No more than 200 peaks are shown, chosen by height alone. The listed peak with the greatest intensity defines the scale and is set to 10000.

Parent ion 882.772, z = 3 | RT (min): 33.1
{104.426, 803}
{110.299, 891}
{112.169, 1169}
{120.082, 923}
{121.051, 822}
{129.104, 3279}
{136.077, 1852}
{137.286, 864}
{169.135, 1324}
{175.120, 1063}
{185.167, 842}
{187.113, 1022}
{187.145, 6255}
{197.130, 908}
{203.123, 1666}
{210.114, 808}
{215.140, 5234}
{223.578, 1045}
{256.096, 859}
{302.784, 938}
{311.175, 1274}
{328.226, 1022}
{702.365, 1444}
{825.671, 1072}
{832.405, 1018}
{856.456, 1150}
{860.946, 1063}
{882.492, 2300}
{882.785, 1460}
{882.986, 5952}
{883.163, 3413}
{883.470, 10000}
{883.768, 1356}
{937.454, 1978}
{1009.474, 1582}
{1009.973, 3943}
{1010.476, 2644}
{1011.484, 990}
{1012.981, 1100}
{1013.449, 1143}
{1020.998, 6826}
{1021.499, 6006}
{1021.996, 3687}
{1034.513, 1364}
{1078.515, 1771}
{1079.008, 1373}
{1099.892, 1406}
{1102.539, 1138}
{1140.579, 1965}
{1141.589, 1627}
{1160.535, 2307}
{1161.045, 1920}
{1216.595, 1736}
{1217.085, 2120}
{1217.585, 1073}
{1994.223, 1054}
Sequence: TIIYDPAGQQALNHSGFMPGEMLR - 0.90
Modifications: none
Molecular formula: C116H180N32O35S2
Monoisotopic mass: 2645.2730 Da
Explained intensity: 39%
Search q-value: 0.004
Source protein: TlpA family protein disulfide reductase (C3Y92_10125, A0A4P6HK23)
Protein positions: 122-145
Stretches of unproven order: T1-I2, P6-M18, P19-L23
Labelled peaks:
120.082: Imm-F
136.077: Imm-Y
175.120: y1
187.145: a2
197.130: b2-18
215.140: b2
328.226: b3
702.365: y6
1012.981: b19-17^2
1020.998: y19^2
1021.499: y19^2 isotope
1021.996: y19^2 2nd isotope
1078.515: y20^2
1079.008: y20^2 isotope
1140.579: b11-18
1141.589: b11-18 isotope
1216.595: y22^2

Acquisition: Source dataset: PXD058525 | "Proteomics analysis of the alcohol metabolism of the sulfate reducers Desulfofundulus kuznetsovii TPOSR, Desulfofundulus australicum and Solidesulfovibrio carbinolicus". Recorded for this sample: material: cells; genotype: wild type; treatment: electron donor: ethanol; dose: 20 mM; medium: sulfate basal medium with cobalt and vitamin B12; time: mid-exponential phase. Enzymatic digestion was performed using trypsin. Acquisition details: instrument Orbitrap Exploris 480, fragmentation HCD.